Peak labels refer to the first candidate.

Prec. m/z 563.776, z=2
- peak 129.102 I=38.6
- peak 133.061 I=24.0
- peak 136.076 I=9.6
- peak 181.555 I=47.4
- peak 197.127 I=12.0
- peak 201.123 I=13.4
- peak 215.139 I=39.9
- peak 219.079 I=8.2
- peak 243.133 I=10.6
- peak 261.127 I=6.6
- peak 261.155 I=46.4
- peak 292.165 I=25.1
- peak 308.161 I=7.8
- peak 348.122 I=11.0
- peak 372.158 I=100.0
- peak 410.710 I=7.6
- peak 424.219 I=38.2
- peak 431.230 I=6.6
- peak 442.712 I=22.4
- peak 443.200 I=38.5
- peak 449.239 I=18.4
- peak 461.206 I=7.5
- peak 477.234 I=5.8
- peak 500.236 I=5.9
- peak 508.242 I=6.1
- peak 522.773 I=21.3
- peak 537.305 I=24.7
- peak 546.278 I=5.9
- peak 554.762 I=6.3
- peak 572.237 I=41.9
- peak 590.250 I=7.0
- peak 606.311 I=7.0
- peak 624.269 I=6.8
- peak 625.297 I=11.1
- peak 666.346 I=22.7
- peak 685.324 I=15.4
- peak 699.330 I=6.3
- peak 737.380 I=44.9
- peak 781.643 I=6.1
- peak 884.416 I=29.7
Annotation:
- y1, 133.061
- y2, 261.155
- y3, 424.219
- y4, 537.305
- y5, 666.346
- y6, 737.380
- y7, 884.416
- y7++, 442.712
- b2, 243.133
- b4, 461.206
- b5, 590.250
- y7-CH4SO++, 410.710
- b3-H2O, 372.158
- b4-H2O, 443.200
- b5-H2O, 572.237
- b6-H2O, 685.324
- a2, 215.139
- int(M[Oxidation]A), 219.079
- int(IM[Oxidation]), 261.127
- int(YK), 292.165
- int(M[Oxidation]AE), 348.122
- int(AEIY), 477.234
- immonium Y, 136.076
Call: EIM[Oxidation]AEIYKN, probability 99%
Bonds covered: 7 of 8
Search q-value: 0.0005
Source protein: Cathepsin B (Ctsb, P10605)
Protein positions: 238-246
Precursor neutral mass: 1125.537 Da

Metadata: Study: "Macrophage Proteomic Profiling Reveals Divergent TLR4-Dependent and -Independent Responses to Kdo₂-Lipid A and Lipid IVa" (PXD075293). The biological source of the sample is Mus musculus. Proteolytic enzyme: trypsin. Fragmentation by HCD; spectra measured on LTQ Orbitrap Elite.